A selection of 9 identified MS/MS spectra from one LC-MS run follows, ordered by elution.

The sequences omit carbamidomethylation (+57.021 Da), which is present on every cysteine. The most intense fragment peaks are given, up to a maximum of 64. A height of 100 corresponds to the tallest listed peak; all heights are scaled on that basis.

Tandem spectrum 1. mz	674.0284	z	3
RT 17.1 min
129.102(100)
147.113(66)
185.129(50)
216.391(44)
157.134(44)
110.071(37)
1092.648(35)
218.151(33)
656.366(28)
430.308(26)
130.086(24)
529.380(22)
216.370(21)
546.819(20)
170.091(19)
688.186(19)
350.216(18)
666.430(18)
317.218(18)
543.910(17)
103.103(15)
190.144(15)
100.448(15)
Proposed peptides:
#1 IAEENEKNPESIHVIVAK, strong, 90%
Share of listed intensity explained: 70%
Peak labels:
129.102(100) [y1-H2O]
147.113(66) [y1]
185.129(50) [b2]
216.391(44) [unknown]
157.134(44) [a2]
110.071(37) [imm. H]
1092.648(35) [y10]
218.151(33) [y2]
656.366(28) [unknown]
430.308(26) [y4]
130.086(24) [y1-NH3]
529.380(22) [y5]
216.370(21) [unknown]
546.819(20) [y10++]
170.091(19) [unknown]
688.186(19) [unknown]
350.216(18) [unknown]
666.430(18) [y6]
317.218(18) [y3]
543.910(17) [unknown]
103.103(15) [unknown]
190.144(15) [unknown]
100.448(15) [unknown]

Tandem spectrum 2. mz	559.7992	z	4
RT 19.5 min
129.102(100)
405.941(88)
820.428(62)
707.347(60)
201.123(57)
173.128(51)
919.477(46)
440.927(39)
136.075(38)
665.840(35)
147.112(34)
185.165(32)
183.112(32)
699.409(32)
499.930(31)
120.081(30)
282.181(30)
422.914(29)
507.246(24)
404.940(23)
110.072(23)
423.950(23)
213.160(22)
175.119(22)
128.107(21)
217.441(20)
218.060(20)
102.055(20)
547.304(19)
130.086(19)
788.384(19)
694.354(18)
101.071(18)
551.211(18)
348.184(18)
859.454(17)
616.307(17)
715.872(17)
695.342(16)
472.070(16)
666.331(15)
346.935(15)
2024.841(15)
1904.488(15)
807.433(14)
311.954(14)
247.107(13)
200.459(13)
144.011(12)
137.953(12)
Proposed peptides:
#1 KAHIEDIVVDKEYQGHGIGK, strong, 90%
Share of listed intensity explained: 32%
Peak labels:
129.102(100) [y1-H2O]
405.941(88) [unknown]
820.428(62) [y15-H2O++]
707.347(60) [unknown]
201.123(57) [unknown]
173.128(51) [unknown]
919.477(46) [unknown]
440.927(39) [unknown]
136.075(38) [imm. Y]
665.840(35) [y12++]
147.112(34) [y1]
185.165(32) [unknown]
183.112(32) [b2-NH3]
699.409(32) [unknown]
499.930(31) [unknown]
120.081(30) [unknown]
282.181(30) [unknown]
422.914(29) [unknown]
507.246(24) [unknown]
404.940(23) [unknown]
110.072(23) [imm. H]
423.950(23) [unknown]
213.160(22) [unknown]
175.119(22) [unknown]
128.107(21) [unknown]
217.441(20) [unknown]
218.060(20) [unknown]
102.055(20) [imm. E]
547.304(19) [unknown]
130.086(19) [y1-NH3]
788.384(19) [unknown]
694.354(18) [b6]
101.071(18) [imm. Q]
551.211(18) [unknown]
348.184(18) [unknown]
859.454(17) [y8]
616.307(17) [y11++]
715.872(17) [unknown]
695.342(16) [unknown]
472.070(16) [unknown]
666.331(15) [unknown]
346.935(15) [unknown]
2024.841(15) [unknown]
1904.488(15) [unknown]
807.433(14) [b7]
311.954(14) [unknown]
247.107(13) [unknown]
200.459(13) [unknown]
144.011(12) [unknown]
137.953(12) [unknown]

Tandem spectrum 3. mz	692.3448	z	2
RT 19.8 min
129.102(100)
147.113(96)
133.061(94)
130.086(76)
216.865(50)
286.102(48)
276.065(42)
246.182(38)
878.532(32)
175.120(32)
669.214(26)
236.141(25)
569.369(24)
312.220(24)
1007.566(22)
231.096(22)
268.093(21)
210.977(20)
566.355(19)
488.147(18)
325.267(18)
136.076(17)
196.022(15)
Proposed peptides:
#1 DCTEYKVELVK, very strong, 99%
Share of listed intensity explained: 58%
Peak labels:
129.102(100) [y1-H2O]
147.113(96) [y1]
133.061(94) [unknown]
130.086(76) [y1-NH3]
216.865(50) [unknown]
286.102(48) [unknown]
276.065(42) [b2]
246.182(38) [y2]
878.532(32) [y7]
175.120(32) [unknown]
669.214(26) [b5]
236.141(25) [unknown]
569.369(24) [y5-H2O]
312.220(24) [unknown]
1007.566(22) [y8]
231.096(22) [int(TE)]
268.093(21) [unknown]
210.977(20) [unknown]
566.355(19) [unknown]
488.147(18) [b4-H2O]
325.267(18) [unknown]
136.076(17) [imm. Y]
196.022(15) [unknown]

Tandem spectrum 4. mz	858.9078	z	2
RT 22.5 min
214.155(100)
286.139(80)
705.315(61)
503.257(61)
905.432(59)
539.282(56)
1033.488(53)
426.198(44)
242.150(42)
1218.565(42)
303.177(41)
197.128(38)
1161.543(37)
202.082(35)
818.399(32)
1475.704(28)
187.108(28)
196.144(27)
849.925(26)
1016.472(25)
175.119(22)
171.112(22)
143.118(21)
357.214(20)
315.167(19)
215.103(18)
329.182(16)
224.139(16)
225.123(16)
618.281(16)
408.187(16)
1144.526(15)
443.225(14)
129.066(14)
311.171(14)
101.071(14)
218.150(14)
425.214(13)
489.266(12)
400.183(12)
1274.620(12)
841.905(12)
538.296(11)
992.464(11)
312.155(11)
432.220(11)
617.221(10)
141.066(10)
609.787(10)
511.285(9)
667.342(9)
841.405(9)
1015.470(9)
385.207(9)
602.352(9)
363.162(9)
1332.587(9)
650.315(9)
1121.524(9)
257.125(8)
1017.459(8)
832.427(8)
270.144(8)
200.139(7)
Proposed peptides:
#1 AVDVNPECTEIAAEAK, very strong, 99%
Share of listed intensity explained: 19%
Peak labels:
214.155(100) [unknown]
286.139(80) [b3]
705.315(61) [unknown]
503.257(61) [unknown]
905.432(59) [unknown]
539.282(56) [unknown]
1033.488(53) [unknown]
426.198(44) [unknown]
242.150(42) [unknown]
1218.565(42) [y11]
303.177(41) [unknown]
197.128(38) [unknown]
1161.543(37) [unknown]
202.082(35) [unknown]
818.399(32) [unknown]
1475.704(28) [unknown]
187.108(28) [unknown]
196.144(27) [unknown]
849.925(26) [unknown]
1016.472(25) [unknown]
175.119(22) [unknown]
171.112(22) [b2]
143.118(21) [a2]
357.214(20) [a4]
315.167(19) [unknown]
215.103(18) [unknown]
329.182(16) [y3-H2O]
224.139(16) [unknown]
225.123(16) [unknown]
618.281(16) [unknown]
408.187(16) [unknown]
1144.526(15) [unknown]
443.225(14) [unknown]
129.066(14) [unknown]
311.171(14) [unknown]
101.071(14) [unknown]
218.150(14) [y2]
425.214(13) [unknown]
489.266(12) [y5]
400.183(12) [unknown]
1274.620(12) [unknown]
841.905(12) [unknown]
538.296(11) [unknown]
992.464(11) [y9]
312.155(11) [unknown]
432.220(11) [unknown]
617.221(10) [unknown]
141.066(10) [unknown]
609.787(10) [y11++]
511.285(9) [unknown]
667.342(9) [unknown]
841.405(9) [unknown]
1015.470(9) [unknown]
385.207(9) [b4]
602.352(9) [y6]
363.162(9) [unknown]
1332.587(9) [unknown]
650.315(9) [unknown]
1121.524(9) [unknown]
257.125(8) [unknown]
1017.459(8) [unknown]
832.427(8) [unknown]
270.144(8) [unknown]
200.139(7) [y2-H2O]

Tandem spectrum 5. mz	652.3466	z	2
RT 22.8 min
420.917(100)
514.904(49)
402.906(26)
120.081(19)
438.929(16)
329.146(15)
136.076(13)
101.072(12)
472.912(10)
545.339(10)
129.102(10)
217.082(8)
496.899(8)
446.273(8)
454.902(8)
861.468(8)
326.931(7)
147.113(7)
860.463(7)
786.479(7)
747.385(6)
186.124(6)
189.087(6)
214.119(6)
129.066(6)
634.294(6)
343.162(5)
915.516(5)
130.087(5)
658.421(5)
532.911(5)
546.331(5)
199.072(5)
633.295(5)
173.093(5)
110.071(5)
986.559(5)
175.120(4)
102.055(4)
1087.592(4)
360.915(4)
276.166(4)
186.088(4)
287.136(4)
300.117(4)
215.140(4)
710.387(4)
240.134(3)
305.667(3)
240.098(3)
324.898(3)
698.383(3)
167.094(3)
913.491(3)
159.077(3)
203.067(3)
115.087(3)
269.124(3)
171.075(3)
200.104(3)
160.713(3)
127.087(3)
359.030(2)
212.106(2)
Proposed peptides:
#1 SETAEQIVGITR, strong, 90%
Share of listed intensity explained: 18%
Peak labels:
420.917(100) [unknown]
514.904(49) [unknown]
402.906(26) [unknown]
120.081(19) [unknown]
438.929(16) [unknown]
329.146(15) [unknown]
136.076(13) [unknown]
101.072(12) [imm. Q]
472.912(10) [unknown]
545.339(10) [y5]
129.102(10) [unknown]
217.082(8) [b2]
496.899(8) [unknown]
446.273(8) [y4]
454.902(8) [unknown]
861.468(8) [unknown]
326.931(7) [unknown]
147.113(7) [unknown]
860.463(7) [unknown]
786.479(7) [y7]
747.385(6) [unknown]
186.124(6) [unknown]
189.087(6) [a2]
214.119(6) [unknown]
129.066(6) [unknown]
634.294(6) [unknown]
343.162(5) [unknown]
915.516(5) [y8]
130.087(5) [unknown]
658.421(5) [y6]
532.911(5) [unknown]
546.331(5) [unknown]
199.072(5) [b2-H2O]
633.295(5) [unknown]
173.093(5) [unknown]
110.071(5) [unknown]
986.559(5) [y9]
175.120(4) [y1]
102.055(4) [imm. E]
1087.592(4) [y10]
360.915(4) [unknown]
276.166(4) [y2]
186.088(4) [unknown]
287.136(4) [unknown]
300.117(4) [b3-H2O]
215.140(4) [unknown]
710.387(4) [unknown]
240.134(3) [unknown]
305.667(3) [unknown]
240.098(3) [unknown]
324.898(3) [unknown]
698.383(3) [unknown]
167.094(3) [unknown]
913.491(3) [unknown]
159.077(3) [unknown]
203.067(3) [unknown]
115.087(3) [unknown]
269.124(3) [unknown]
171.075(3) [unknown]
200.104(3) [unknown]
160.713(3) [unknown]
127.087(3) [unknown]
359.030(2) [unknown]
212.106(2) [unknown]

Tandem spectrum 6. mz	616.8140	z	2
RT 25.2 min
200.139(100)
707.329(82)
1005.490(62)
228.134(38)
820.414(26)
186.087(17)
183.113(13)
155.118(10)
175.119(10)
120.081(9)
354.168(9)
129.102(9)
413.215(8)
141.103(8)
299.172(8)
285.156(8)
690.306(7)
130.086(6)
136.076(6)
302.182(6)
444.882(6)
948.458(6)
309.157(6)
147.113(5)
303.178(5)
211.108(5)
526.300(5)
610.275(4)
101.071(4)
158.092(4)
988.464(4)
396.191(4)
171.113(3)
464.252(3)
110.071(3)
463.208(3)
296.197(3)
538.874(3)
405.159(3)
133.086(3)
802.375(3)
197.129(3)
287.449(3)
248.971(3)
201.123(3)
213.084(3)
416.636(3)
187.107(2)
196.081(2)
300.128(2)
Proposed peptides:
#1 NIGQLPFCQR, very strong, 99%
Share of listed intensity explained: 78%
Peak labels:
200.139(100) [a2]
707.329(82) [y5]
1005.490(62) [y8]
228.134(38) [b2]
820.414(26) [y6]
186.087(17) [int(GQ)]
183.113(13) [unknown]
155.118(10) [unknown]
175.119(10) [y1]
120.081(9) [imm. F]
354.168(9) [y5++]
129.102(9) [unknown]
413.215(8) [b4]
141.103(8) [unknown]
299.172(8) [int(IGQ)]
285.156(8) [b3]
690.306(7) [y5-NH3]
130.086(6) [unknown]
136.076(6) [unknown]
302.182(6) [unknown]
444.882(6) [unknown]
948.458(6) [unknown]
309.157(6) [unknown]
147.113(5) [unknown]
303.178(5) [y2]
211.108(5) [b2-NH3]
526.300(5) [b5]
610.275(4) [y4]
101.071(4) [imm. Q]
158.092(4) [y1-NH3]
988.464(4) [y8-NH3]
396.191(4) [b4-NH3]
171.113(3) [int(IG)]
464.252(3) [unknown]
110.071(3) [unknown]
463.208(3) [y3]
296.197(3) [unknown]
538.874(3) [unknown]
405.159(3) [int(PFC)]
133.086(3) [unknown]
802.375(3) [unknown]
197.129(3) [unknown]
287.449(3) [unknown]
248.971(3) [unknown]
201.123(3) [unknown]
213.084(3) [unknown]
416.636(3) [unknown]
187.107(2) [unknown]
196.081(2) [unknown]
300.128(2) [unknown]

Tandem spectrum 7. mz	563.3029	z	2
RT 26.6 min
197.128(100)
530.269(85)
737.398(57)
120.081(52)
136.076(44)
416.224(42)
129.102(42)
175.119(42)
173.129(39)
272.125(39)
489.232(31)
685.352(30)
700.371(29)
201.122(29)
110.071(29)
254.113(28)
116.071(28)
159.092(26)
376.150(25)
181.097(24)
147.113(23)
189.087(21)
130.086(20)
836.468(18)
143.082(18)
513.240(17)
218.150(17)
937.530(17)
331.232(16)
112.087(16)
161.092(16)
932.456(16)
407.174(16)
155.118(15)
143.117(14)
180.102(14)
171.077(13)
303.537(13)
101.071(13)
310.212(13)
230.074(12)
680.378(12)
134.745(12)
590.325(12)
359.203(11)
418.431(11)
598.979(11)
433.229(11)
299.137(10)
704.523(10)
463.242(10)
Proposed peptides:
#1 STTVGMFALAK, very strong, 99%
Share of listed intensity explained: 31%
Peak labels:
197.128(100) [unknown]
530.269(85) [unknown]
737.398(57) [y7]
120.081(52) [imm. F]
136.076(44) [unknown]
416.224(42) [unknown]
129.102(42) [y1-H2O]
175.119(42) [unknown]
173.129(39) [unknown]
272.125(39) [b3-H2O]
489.232(31) [unknown]
685.352(30) [unknown]
700.371(29) [unknown]
201.122(29) [y2-NH3]
110.071(29) [unknown]
254.113(28) [unknown]
116.071(28) [unknown]
159.092(26) [unknown]
376.150(25) [unknown]
181.097(24) [unknown]
147.113(23) [y1]
189.087(21) [b2]
130.086(20) [y1-NH3]
836.468(18) [y8]
143.082(18) [unknown]
513.240(17) [unknown]
218.150(17) [y2]
937.530(17) [unknown]
331.232(16) [y3]
112.087(16) [unknown]
161.092(16) [a2]
932.456(16) [unknown]
407.174(16) [int(GMFA)]
155.118(15) [unknown]
143.117(14) [unknown]
180.102(14) [unknown]
171.077(13) [b2-H2O]
303.537(13) [unknown]
101.071(13) [unknown]
310.212(13) [unknown]
230.074(12) [unknown]
680.378(12) [y6]
134.745(12) [unknown]
590.325(12) [unknown]
359.203(11) [unknown]
418.431(11) [unknown]
598.979(11) [unknown]
433.229(11) [unknown]
299.137(10) [unknown]
704.523(10) [unknown]
463.242(10) [unknown]

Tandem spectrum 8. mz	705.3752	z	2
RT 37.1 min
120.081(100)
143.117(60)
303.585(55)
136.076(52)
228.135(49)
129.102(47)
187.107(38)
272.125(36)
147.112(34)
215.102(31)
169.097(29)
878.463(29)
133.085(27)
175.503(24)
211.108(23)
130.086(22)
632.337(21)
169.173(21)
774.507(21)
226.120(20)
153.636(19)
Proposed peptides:
#1 DVGFIFVNGSINK, strong, 90%
Share of listed intensity explained: 54%
Peak labels:
120.081(100) [imm. F]
143.117(60) [unknown]
303.585(55) [unknown]
136.076(52) [unknown]
228.135(49) [int(IN)]
129.102(47) [y1-H2O]
187.107(38) [a2]
272.125(36) [b3]
147.112(34) [y1]
215.102(31) [b2]
169.097(29) [unknown]
878.463(29) [y8]
133.085(27) [unknown]
175.503(24) [unknown]
211.108(23) [unknown]
130.086(22) [y1-NH3]
632.337(21) [y6]
169.173(21) [unknown]
774.507(21) [unknown]
226.120(20) [unknown]
153.636(19) [unknown]

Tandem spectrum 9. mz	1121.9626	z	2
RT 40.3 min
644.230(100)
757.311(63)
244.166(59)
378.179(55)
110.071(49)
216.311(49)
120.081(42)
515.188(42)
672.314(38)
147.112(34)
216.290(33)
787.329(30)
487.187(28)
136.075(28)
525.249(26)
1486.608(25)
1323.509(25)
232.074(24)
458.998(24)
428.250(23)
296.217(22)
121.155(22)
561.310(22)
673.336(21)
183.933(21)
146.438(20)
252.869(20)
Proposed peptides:
#1 DFDHEIYNYCVDFFCAK, strong, 90%
Share of listed intensity explained: 56%
Peak labels:
644.230(100) [b5]
757.311(63) [b6]
244.166(59) [unknown]
378.179(55) [y3]
110.071(49) [imm. H]
216.311(49) [unknown]
120.081(42) [imm. F]
515.188(42) [b4]
672.314(38) [y5]
147.112(34) [y1]
216.290(33) [unknown]
787.329(30) [unknown]
487.187(28) [unknown]
136.075(28) [imm. Y]
525.249(26) [y4]
1486.608(25) [y11]
1323.509(25) [unknown]
232.074(24) [int(CA)]
458.998(24) [unknown]
428.250(23) [unknown]
296.217(22) [unknown]
121.155(22) [unknown]
561.310(22) [unknown]
673.336(21) [unknown]
183.933(21) [unknown]
146.438(20) [unknown]
252.869(20) [unknown]

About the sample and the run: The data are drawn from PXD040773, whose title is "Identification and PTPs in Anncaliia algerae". This one is from Anncaliia algerae. Conditions of this sample: material: purified polar tubes from germinated spores; extract: total extract: 2.5% SDS with 100 mM DTT. The proteins had been digested by trypsin. Fragmentation: HCD; instrument: Q Exactive HF.